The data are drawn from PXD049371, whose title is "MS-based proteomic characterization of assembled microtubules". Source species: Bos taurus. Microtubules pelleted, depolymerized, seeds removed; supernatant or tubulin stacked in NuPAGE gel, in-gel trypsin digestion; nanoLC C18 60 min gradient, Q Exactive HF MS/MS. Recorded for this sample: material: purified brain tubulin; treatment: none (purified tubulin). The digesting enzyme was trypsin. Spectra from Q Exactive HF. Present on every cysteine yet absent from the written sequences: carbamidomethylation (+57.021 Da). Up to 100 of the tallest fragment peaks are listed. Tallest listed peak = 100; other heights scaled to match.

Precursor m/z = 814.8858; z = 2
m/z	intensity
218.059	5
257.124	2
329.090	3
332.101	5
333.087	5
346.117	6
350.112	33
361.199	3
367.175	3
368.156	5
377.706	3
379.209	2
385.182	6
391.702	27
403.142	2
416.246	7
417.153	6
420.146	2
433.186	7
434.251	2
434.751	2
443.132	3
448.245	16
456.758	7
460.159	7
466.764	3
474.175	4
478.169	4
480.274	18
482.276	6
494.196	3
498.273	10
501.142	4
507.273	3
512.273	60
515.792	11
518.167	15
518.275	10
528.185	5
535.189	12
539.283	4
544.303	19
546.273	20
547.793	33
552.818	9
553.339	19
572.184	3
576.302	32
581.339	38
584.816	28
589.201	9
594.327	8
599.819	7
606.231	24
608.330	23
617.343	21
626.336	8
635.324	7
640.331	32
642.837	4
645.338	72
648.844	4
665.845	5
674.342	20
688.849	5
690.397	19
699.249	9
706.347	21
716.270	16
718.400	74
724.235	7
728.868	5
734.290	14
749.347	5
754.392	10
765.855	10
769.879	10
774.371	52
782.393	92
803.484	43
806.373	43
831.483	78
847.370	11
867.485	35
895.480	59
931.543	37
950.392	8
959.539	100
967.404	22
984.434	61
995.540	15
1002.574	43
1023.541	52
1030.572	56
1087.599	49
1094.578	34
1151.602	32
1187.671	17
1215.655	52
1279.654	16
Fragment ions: b8-CH4SO (959.539); b6 (782.393); b7-CH4SO (831.483); b6-CH4SO (718.400); b5 (645.338); y9 (984.434); b8++ (512.273); b7 (895.480); b9-CH4SO (1030.572); b11-CH4SO (1215.655); b8 (1023.541); b10-CH4SO (1087.599); prec-NH3++ (806.373); b5-CH4SO (581.339); a7 (867.485); b9 (1094.578); b9++ (547.793); y3 (350.112); b11++ (640.331); b10++ (576.302); b10 (1151.602); y6 (606.231); y9-NH3 (967.404); a5 (617.343); b4 (546.273); b7++ (448.245); b11 (1279.654); y5-NH3 (518.167); a8 (995.540); y7 (734.290); y5 (535.189); y8 (847.370); a4 (518.275); y6-NH3 (589.201); b3 (433.186); y4-H2O (460.159); int. GQC (346.117); int. AGQC (417.153); int. QAGQ (385.182); y3-NH3 (333.087); y3-H2O (332.101); int. CG (218.059); b9-NH3++ (539.283); y4 (478.169); int. GQCG (403.142); int. QAG (257.124); int. HLQ (379.209)
Peptide matches:
- M[Oxidation]REIVHLQAGQCGN	0.50
- M[Oxidation]REIVHIQAGQCGN	0.50
The I/L forms fit the peaks equally well.
Measured neutral mass: 1627.757 Da